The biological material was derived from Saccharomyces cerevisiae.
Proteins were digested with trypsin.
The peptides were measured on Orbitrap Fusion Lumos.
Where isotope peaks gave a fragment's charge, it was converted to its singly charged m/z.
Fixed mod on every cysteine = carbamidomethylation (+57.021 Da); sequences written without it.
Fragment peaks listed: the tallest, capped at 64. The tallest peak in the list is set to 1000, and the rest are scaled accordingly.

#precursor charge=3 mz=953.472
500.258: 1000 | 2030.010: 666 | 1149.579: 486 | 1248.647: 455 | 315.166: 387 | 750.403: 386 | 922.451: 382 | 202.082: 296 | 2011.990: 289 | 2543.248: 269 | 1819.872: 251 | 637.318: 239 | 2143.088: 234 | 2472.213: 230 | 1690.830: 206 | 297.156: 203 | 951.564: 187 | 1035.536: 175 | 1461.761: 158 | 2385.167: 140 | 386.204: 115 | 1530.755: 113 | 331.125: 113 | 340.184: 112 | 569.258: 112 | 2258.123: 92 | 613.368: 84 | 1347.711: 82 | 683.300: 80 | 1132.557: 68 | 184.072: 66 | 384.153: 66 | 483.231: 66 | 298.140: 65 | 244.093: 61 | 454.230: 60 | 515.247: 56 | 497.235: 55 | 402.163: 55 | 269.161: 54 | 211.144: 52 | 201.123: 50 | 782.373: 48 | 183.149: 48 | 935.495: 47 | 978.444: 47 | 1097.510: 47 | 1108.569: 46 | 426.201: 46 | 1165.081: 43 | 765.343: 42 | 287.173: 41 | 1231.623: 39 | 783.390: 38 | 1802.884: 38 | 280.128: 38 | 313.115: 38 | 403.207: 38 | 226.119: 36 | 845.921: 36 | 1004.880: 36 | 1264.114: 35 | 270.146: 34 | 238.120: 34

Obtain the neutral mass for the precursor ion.
Using (m/z − 1.00728) × 3, the mass is 2857.394 Da.

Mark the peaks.
| m/z | ion |
|---|---|
| 183.149 | int. LP-CO |
| 184.072 | b2-H2O+ |
| 201.123 | int. SI |
| 202.082 | b2+ |
| 211.144 | int. LP |
| 244.093 | int. EN |
| 287.173 | a3+ |
| 297.156 | b3-H2O+ |
| 298.140 | b3-NH3+ |
| 315.166 | b3+ |
| 331.125 | int. SGAD |
| 386.204 | b4+ |
| 403.207 | y3+ |
| 454.230 | int. PIEN |
| 483.231 | y4-NH3+ |
| 500.258 | y4+ |
| 569.258 | int. PIEND |
| 637.318 | y5+ |
| 683.300 | int. PIENDN |
| 750.403 | y6+ |
| 845.921 | y15++ |
| 922.451 | y8+ |
| 1035.536 | y9+ |
| 1132.557 | y10-NH3+ |
| 1149.579 | y10+ |
| 1165.081 | y21++ |
| 1231.623 | y11-NH3+ |
| 1248.647 | y11+ |
| 1264.114 | y24-NH3++ |
| 1347.711 | y12+ |
| 1461.761 | y13+ |
| 1690.830 | y15+ |
| 1819.872 | y16+ |
| 2011.990 | y18-H2O+ |
| 2030.010 | y18+ |
| 2143.088 | y19+ |
| 2258.123 | y20+ |

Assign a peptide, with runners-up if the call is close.
NSIASGADLPIENDNVVNLGDLHPNNR 99%